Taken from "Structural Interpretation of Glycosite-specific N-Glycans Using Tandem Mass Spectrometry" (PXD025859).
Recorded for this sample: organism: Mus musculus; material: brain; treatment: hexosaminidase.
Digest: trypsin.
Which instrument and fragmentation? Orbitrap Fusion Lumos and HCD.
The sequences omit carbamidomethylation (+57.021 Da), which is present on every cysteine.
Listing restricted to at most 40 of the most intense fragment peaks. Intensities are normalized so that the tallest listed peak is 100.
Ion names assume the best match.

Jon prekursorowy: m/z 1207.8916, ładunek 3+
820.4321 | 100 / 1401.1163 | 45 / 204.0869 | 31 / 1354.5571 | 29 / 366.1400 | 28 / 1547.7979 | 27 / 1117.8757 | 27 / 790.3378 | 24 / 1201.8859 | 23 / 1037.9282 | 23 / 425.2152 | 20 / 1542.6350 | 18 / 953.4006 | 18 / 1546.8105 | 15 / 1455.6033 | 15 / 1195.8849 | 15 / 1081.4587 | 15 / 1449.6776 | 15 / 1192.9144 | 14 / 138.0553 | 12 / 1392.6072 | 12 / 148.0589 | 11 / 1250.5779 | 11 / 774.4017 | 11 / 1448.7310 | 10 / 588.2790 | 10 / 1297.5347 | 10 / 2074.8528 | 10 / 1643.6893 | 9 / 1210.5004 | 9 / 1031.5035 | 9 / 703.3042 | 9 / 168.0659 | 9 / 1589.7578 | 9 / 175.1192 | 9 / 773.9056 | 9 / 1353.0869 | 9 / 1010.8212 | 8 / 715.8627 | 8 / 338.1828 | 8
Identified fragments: 175.1192 (y1+), 338.1828 (y2+), 425.2152 (y3+), 588.2790 (y4+), 703.3042 (y5+), 790.3378 (y6+), 953.4006 (y7+), 1081.4587 (y8+), 1210.5004 (y9+), 1297.5347 (y10+), 1354.5571 (y11+), 1455.6033 (y12+), 1542.6350 (y13+), 1643.6893 (y14+), 2074.8528 (y19+), 1037.9282 (y19++), 1401.1163 (y26++), 820.4321 (b7+), 1546.8105 (b14+), 773.9056 (b14++), 1392.6072 (y26-NH3++), 715.8627 (b13-NH3++), 1031.5035 (b20-NH3++), 1201.8859 (p-NH3+++), 774.4017 (b14++ 13C)
Rank 1: HQVVQDLPPANTFVGTGDTTSTGSEQYSDYSYR via the M+1 peak [fairly high, 85%]; something unlisted [very low, 15%]
Modified residues: none | Elemental formula: C156H230N42O58 | Explained intensity: 66% | Measured neutral mass: 3620.653 Da (M+1 peak) | Stretches of unproven order: H1-L7, P8-V14, G15-T19